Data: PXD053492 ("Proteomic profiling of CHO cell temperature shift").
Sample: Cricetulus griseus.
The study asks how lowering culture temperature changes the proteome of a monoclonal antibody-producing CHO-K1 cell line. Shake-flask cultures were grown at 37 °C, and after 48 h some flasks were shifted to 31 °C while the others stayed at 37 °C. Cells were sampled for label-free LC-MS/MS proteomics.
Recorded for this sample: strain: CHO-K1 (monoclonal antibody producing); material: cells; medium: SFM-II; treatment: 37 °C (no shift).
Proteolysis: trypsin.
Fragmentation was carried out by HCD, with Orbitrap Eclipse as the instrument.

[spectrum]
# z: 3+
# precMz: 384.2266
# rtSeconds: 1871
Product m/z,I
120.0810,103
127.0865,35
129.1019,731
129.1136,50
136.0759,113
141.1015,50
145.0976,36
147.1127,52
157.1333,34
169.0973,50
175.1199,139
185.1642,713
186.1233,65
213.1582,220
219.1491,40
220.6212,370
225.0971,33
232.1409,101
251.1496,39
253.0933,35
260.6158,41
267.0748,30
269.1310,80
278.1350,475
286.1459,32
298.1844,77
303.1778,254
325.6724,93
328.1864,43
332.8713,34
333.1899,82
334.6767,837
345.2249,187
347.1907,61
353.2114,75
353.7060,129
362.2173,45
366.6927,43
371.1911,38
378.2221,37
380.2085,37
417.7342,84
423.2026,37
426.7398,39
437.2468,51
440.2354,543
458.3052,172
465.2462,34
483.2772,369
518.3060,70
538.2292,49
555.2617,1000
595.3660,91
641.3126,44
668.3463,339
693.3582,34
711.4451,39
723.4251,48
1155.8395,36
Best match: GKLEQHLIGR
Probability: 99%
Modified residues: none | Precursor mass error: -3.4 ppm | Explained intensity: 21% | Order taken from the database: G1-K2
What each peak is: y1 (175.1199), y2 (232.1409), y3 (345.2249), y4 (458.3052), y5 (595.3660), y5++ (298.1844), y6 (723.4251), y6++ (362.2173), y7++ (426.7398), y8++ (483.2772), b2 (186.1233), b6 (693.3582), b6++ (347.1907), y6-NH3++ (353.7060), y7-H2O++ (417.7342), b2-NH3 (169.0973), b3-H2O++ (141.1015), prec-H2O+++ (378.2221), LEQ internal (371.1911), Imm-R (129.1136)